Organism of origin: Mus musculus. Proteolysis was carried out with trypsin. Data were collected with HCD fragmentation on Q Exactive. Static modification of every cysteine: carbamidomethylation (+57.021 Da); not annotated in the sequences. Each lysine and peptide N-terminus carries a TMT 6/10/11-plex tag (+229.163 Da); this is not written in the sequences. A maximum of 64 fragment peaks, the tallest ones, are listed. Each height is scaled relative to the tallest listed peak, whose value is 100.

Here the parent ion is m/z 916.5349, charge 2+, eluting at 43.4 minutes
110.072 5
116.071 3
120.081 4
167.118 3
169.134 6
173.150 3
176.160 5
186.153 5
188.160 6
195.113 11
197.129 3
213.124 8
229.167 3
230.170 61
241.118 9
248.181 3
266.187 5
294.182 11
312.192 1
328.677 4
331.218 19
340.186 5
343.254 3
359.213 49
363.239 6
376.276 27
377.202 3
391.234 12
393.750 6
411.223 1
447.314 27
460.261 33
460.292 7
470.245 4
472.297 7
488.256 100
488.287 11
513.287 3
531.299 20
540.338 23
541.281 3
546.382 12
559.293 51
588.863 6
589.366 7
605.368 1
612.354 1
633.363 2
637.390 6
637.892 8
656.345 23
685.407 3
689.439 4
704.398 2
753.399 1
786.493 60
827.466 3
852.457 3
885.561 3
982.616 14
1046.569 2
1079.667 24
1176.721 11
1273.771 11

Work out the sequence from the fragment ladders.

Neutral precursor mass: 1831.055 Da, from m/z 916.5349 at charge 2+.

The y-ion series, read from the C-terminus, with a start of 19.018 (water plus a proton):
y1 376.276: +357.258 = K(+229.16)
y2 447.314: +71.038 = A
y3 546.382: +99.068 = V
y4 689.439: +143.057 = E(+14.02)
y5 786.493: +97.054 = P
y6 885.561: +99.068 = V
y7 982.616: +97.055 = P
y8 1079.667: +97.051 = P
y9 1176.721: +97.054 = P
y10 1273.771: +97.050 = P
Step from the last y ion to MH+: 558.29 = residues left unassigned

The b ions, taken from the N-terminus, build up from a proton (1.007):
b1 359.213: +358.206 = E with the terminal +229.16
b2 488.256: +129.043 = E
b3 559.293: +71.037 = A
b4 656.345: +97.052 = P
b5 753.399: +97.054 = P
b? 1046.569: +293.170 = possibly H + R

Peptide: EEAPPPPVPE(me)VAK | calculated mass: 1831.050 Da.

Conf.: 0.90
Explained peaks:
mz,ion
167.118,int PP-CO
169.134,int PV-CO
195.113,int PP
197.129,int PV
213.124,int PE(me)-CO
230.170,whole tag
241.118,int PE(me)
294.182,int PPV
331.218,a1
340.186,int VPE(me)
359.213,b1
376.276,y1
391.234,int PPPV
411.223,int PE(me)VA
447.314,y2
460.261,a2
470.245,b2-H2O
488.256,b2
488.287,int PPPPV
531.299,a3
540.338,y8 2+
541.281,b3-H2O
546.382,y3
559.293,b3
588.863,y9 2+
589.366,y9 2+ isotope
633.363,int PPVPE(me)V
637.390,y10 2+
637.892,y10 2+ isotope
656.345,b4
689.439,y4
753.399,b5
786.493,y5
885.561,y6
982.616,y7
1046.569,b8
1079.667,y8
1176.721,y9
1273.771,y10